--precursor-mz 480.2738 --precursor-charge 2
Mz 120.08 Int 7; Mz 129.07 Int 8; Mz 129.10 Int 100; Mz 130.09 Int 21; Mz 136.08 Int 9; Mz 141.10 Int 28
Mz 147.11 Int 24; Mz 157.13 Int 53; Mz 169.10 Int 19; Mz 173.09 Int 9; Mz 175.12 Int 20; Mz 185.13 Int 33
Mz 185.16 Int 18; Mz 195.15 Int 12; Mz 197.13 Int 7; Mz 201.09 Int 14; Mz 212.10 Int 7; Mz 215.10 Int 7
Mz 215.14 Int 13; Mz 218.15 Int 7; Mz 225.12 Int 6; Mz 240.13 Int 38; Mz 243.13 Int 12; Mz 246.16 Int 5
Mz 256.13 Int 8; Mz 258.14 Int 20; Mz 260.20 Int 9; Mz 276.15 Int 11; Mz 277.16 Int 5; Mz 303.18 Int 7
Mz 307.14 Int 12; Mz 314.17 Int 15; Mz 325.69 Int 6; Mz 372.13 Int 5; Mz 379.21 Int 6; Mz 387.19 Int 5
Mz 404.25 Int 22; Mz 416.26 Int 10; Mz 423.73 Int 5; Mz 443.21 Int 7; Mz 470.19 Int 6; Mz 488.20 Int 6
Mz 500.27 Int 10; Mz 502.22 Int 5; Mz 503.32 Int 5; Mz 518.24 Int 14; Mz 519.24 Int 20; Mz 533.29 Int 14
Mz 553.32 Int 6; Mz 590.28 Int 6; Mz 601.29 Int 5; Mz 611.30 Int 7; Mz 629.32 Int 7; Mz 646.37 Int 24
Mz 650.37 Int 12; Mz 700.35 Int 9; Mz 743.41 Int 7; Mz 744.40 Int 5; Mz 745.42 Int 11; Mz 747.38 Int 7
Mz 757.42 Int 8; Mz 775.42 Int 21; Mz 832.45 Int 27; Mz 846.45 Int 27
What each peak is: 147.11 y1, 276.15 y2, 404.25 y3, 533.29 y4, 646.37 y5, 775.42 y6, 846.45 y7, 423.73 y7^2, 185.13 b2, 314.17 b3, 129.10 y1-H2O, 130.09 y1-NH3, 258.14 y2-H2O, 379.21 y6-H2O^2, 157.13 a2, 387.19 internal EKE, 443.21 internal AELE, 500.27 internal ELEK
Best candidate: LAELEKEK, probability 0.99
Elemental formula: C42H74N10O15
Calculated mass: 958.5335 Da
Backbone bonds with an ion: 7 of 7
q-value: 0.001
Source protein: Anaerobic ribonucleoside-triphosphate reductase (nrdD, Q73N25)
Taxon: Treponema denticola
Measured neutral mass: 958.533 Da

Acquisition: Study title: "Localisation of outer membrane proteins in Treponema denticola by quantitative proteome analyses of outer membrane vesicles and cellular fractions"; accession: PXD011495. The specimen is from Treponema denticola ATCC 35405. Sample details: strain: ATCC 35405. The protease used was trypsin. Precursors were fragmented using HCD; instrument: Q Exactive.